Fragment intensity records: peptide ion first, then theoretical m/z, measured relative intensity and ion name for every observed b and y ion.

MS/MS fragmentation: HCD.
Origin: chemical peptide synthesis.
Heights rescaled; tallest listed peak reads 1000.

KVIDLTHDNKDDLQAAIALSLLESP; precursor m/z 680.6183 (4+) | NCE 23
```
116.071, 946 (y1)
203.103, 1000 (y2)
332.145, 98 (y3)
569.628, 107 (b15³⁺)
593.307, 334 (b16³⁺)
631.002, 319 (b17³⁺)
654.681, 489 (b18³⁺)
692.376, 489 (b19³⁺)
721.387, 714 (b20³⁺)
759.081, 139 (b21³⁺)
796.776, 275 (b22³⁺)
839.790, 322 (b23³⁺)
868.801, 149 (b24³⁺)
889.458, 230 (b16²⁺)
946.000, 260 (b17²⁺)
981.518, 236 (b18²⁺)
1038.060, 145 (b19²⁺)
1081.576, 292 (b20²⁺)
1138.118, 315 (b21²⁺)
```

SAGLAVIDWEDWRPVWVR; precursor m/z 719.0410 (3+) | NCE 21
```
159.076, 146 (b2)
216.098, 542 (b3)
329.182, 321 (b4)
400.219, 268 (b5)
499.287, 230 (b6)
714.862, 159 (y10²⁺)
772.376, 285 (y11²⁺)
828.918, 928 (y12²⁺)
878.452, 824 (y13²⁺)
913.970, 1000 (y14²⁺)
970.513, 139 (y15²⁺)
999.023, 421 (y16²⁺)
```

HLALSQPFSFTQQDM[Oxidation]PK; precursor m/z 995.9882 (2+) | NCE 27
```
147.113, 10 (y1)
244.166, 199 (y2)
251.150, 1000 (b2)
322.187, 404 (b3)
391.201, 173 (y3)
435.271, 485 (b4)
506.228, 57 (y4)
522.303, 230 (b5)
615.319, 25 (b11²⁺)
634.286, 57 (y5)
650.362, 740 (b6)
671.311, 34 (y11²⁺)
735.340, 10 (y12²⁺)
747.415, 22 (b7)
762.345, 50 (y6)
863.393, 103 (y7)
870.917, 12 (y15²⁺)
894.483, 85 (b8)
927.459, 20 (y16²⁺)
981.515, 53 (b9)
1010.461, 85 (y8)
1097.493, 102 (y9)
1128.584, 52 (b10)
1229.631, 21 (b11)
1244.562, 48 (y10)
1341.614, 866 (y11)
1357.690, 21 (b12)
1469.673, 107 (y12)
1485.749, 24 (b13)
1556.705, 251 (y13)
1600.775, 77 (b14)
1669.789, 117 (y14)
1740.826, 263 (y15)
1747.811, 40 (b15)
1853.910, 19 (y16)
```

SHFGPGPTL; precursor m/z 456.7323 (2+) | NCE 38
```
132.102, 338 (y1)
225.098, 1000 (b2)
233.150, 86 (y2)
263.624, 12 (b5²⁺)
292.135, 31 (b6²⁺)
330.202, 68 (y3)
340.661, 15 (b7²⁺)
372.167, 455 (b3)
387.224, 10 (y4)
429.188, 228 (b4)
484.277, 61 (y5)
526.241, 25 (b5)
583.262, 839 (b6)
680.315, 13 (b7)
781.363, 18 (b8)
```

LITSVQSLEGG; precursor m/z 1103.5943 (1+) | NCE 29
```
227.175, 725 (b2)
262.103, 195 (y3)
328.223, 595 (b3)
375.187, 174 (y4)
415.255, 603 (b4)
462.219, 185 (y5)
514.324, 799 (b5)
590.278, 964 (y6)
642.382, 700 (b6)
689.346, 145 (y7)
729.414, 1000 (b7)
776.378, 63 (y8)
842.498, 288 (b8)
877.426, 108 (y9)
971.541, 281 (b9)
1028.562, 98 (b10)
```

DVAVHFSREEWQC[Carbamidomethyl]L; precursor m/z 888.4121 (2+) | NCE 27
```
215.103, 384 (b2)
286.140, 1000 (b3)
292.133, 752 (y2)
385.208, 163 (b4)
420.191, 238 (y3)
522.267, 372 (b5)
585.781, 111 (b10²⁺)
669.336, 204 (b6)
678.820, 178 (b11²⁺)
696.312, 884 (y10²⁺)
742.849, 956 (b12²⁺)
745.846, 126 (y11²⁺)
756.367, 83 (b7)
781.364, 189 (y12²⁺)
822.865, 644 (b13²⁺)
830.899, 205 (y13²⁺)
1107.489, 463 (y8)
1170.554, 293 (b10)
1254.557, 602 (y9)
1356.633, 250 (b11)
1391.616, 414 (y10)
1484.692, 101 (b12)
```

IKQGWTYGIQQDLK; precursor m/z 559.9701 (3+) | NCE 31
```
147.113, 625 (y1)
242.186, 163 (b2)
260.197, 634 (y2)
375.224, 143 (y3)
482.759, 130 (y8²⁺)
503.282, 294 (y4)
533.282, 87 (y9²⁺)
613.346, 215 (b5)
631.341, 668 (y5)
709.857, 122 (b12²⁺)
714.393, 181 (b6)
718.862, 453 (y12²⁺)
744.425, 258 (y6)
766.399, 173 (b13²⁺)
782.910, 193 (y13²⁺)
801.446, 1000 (y7)
877.457, 84 (b7)
934.478, 320 (b8)
964.510, 305 (y8)
```

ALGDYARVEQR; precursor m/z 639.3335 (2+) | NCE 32
```
175.119, 332 (y1)
185.128, 161 (b2)
242.150, 47 (b3)
303.178, 779 (y2)
344.198, 15 (y5²⁺)
357.177, 75 (b4)
374.193, 12 (b7²⁺)
379.717, 31 (y6²⁺)
432.220, 59 (y3)
461.249, 1000 (y7²⁺)
518.762, 47 (y8²⁺)
520.240, 17 (b5)
531.289, 97 (y4)
547.273, 65 (y9²⁺)
603.815, 42 (y10²⁺)
747.378, 75 (b7)
758.427, 8 (y6)
846.447, 31 (b8)
975.489, 493 (b9)
1093.538, 15 (y9)
1103.548, 103 (b10)
```

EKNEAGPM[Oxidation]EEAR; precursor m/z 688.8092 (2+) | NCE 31
```
175.119, 144 (y1)
246.156, 265 (y2)
258.145, 133 (b2)
372.188, 181 (b3)
375.199, 88 (y3)
403.179, 40 (y7²⁺)
501.230, 116 (b4)
504.241, 72 (y4)
566.235, 45 (b10²⁺)
572.267, 118 (b5)
624.288, 241 (y11²⁺)
629.289, 46 (b6)
748.329, 337 (y6)
805.351, 1000 (y7)
876.388, 749 (y8)
1005.431, 333 (y9)
1119.474, 607 (y10)
1131.462, 52 (b10)
```

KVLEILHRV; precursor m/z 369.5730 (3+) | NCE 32
```
118.086, 49 (y1)
206.127, 112 (y3²⁺)
228.171, 27 (b2)
262.669, 90 (y4²⁺)
274.187, 115 (y2)
319.211, 84 (y5²⁺)
341.255, 52 (b3)
411.246, 1000 (y3)
440.274, 91 (y7²⁺)
470.297, 132 (b4)
524.330, 782 (y4)
583.381, 38 (b5)
637.414, 395 (y5)
766.457, 452 (y6)
879.541, 129 (y7)
```

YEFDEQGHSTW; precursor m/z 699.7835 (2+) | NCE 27
```
205.097, 234 (y1)
293.113, 1000 (b2)
306.145, 68 (y2)
393.177, 15 (y3)
422.683, 4 (y7²⁺)
440.182, 56 (b3)
480.196, 7 (y8²⁺)
503.699, 6 (b8²⁺)
530.236, 75 (y4)
547.215, 14 (b9²⁺)
553.731, 125 (y9²⁺)
555.209, 60 (b4)
587.257, 186 (y5)
597.739, 11 (b10²⁺)
618.252, 14 (y10²⁺)
684.251, 24 (b5)
715.316, 114 (y6)
812.310, 15 (b6)
844.358, 128 (y7)
869.331, 4 (b7)
959.385, 276 (y8)
1006.390, 37 (b8)
1093.422, 39 (b9)
1106.454, 726 (y9)
1194.470, 63 (b10)
1235.496, 114 (y10)
```